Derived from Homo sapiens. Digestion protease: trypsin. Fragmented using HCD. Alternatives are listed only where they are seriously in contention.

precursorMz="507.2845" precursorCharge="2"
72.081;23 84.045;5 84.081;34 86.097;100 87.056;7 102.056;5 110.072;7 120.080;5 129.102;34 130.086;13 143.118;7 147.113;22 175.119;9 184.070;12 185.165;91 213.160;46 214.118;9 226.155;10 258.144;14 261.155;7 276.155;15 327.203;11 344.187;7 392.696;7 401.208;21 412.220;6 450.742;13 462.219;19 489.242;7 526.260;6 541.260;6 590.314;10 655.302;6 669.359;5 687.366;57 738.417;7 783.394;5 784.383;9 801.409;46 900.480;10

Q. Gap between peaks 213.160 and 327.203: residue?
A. A gap of 114.043 fits asparagine (N), residue mass 114.043.

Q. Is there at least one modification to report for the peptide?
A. Nope.

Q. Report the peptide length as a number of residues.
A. Length: 9 residues.

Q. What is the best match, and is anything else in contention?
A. IVNPKGEEK (99%)

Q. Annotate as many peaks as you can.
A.
72.081: Imm-V
84.045: Imm-E-H2O
84.081: Imm-K-NH3
86.097: Imm-L/I
87.056: Imm-N
102.056: Imm-E
129.102: y1-H2O+
130.086: y1-NH3+
147.113: y1+
185.165: a2+
213.160: b2+
214.118: internal-VN
226.155: internal-PK
258.144: y2-H2O+
276.155: y2+
327.203: b3+
344.187: y6++
392.696: y7-NH3++
401.208: y7++
412.220: internal-PKGE
450.742: y8++
462.219: y4+
541.260: internal-PKGEE
590.314: y5+
669.359: y6-H2O+
687.366: y6+
738.417: b7+
783.394: y7-H2O+
784.383: y7-NH3+
801.409: y7+
900.480: y8+

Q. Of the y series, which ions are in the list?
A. y1, y2, y4, y5, y6, y7 and y8.

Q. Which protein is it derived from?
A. Proteasome activator complex subunit 2 (PSME2, Q9UL46), residues 227 to 235.

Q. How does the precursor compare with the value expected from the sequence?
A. From the calculated m/z, 507.2849, an error of -0.9 ppm follows.

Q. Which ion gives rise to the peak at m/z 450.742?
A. m/z 450.742 is assigned as y8++, that is, the last 8 residues (VNPKGEEK), charge 2+.